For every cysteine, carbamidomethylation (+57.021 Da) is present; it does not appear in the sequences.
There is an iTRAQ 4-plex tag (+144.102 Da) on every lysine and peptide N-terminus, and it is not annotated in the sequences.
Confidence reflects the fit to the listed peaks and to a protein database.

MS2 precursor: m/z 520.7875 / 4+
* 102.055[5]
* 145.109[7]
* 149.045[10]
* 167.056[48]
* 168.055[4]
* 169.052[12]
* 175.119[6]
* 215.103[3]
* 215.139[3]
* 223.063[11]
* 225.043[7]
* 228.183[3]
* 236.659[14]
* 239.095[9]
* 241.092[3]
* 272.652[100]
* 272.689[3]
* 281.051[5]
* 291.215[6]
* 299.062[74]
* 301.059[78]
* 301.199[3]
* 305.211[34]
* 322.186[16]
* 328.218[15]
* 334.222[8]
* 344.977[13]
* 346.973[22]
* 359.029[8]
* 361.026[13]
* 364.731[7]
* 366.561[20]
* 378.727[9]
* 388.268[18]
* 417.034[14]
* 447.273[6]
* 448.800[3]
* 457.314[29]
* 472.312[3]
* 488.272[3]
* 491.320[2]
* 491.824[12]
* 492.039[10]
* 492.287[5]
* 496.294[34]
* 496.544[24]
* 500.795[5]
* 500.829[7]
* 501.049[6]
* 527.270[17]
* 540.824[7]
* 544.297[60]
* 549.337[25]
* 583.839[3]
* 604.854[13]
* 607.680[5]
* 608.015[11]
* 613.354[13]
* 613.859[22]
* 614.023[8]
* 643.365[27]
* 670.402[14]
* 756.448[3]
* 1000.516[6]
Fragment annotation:
102.055 imm(E)
145.109 whole tag
215.103 internal DV
215.139 b3++
272.652 b4++
272.689 y3++
291.215 y1
305.211 y5+++
322.186 b5++
378.727 b6++
388.268 y2
448.800 y5-NH3++
457.314 y5++
491.824 y6-H3PO4++
496.294 parent-H3PO4++++
496.544 parent-H3PO4++++ isotope
527.270 b4-NH3
544.297 b4
549.337 y7-H3PO4++
613.859 y8-H3PO4++
643.365 b5
670.402 y9-H3PO4++
756.448 b6
1000.516 b8
Hits: {"RAGDVLEDS[Phospho]PKRPK": "99%"}
Calculated mass: 2079.1203 Da | Error: +0.3 ppm | Explained intensity: 48% | Protein match: Hepatoma-derived growth factor (Hdgf, P51859) | Position in protein: 157-170 | Species: Mus musculus | Measured neutral mass: 2079.121 Da | Residues the ladder does not order: R1-G3, E7-D8, P10-K11

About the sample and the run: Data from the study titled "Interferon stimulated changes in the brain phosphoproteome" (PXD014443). Taxonomy: Mus musculus. Sample conditions: material: primary astrocytes; extract: singly phosphorylated peptides; fraction: 2. Enzyme used for proteolysis: trypsin. Instrument | Q Exactive.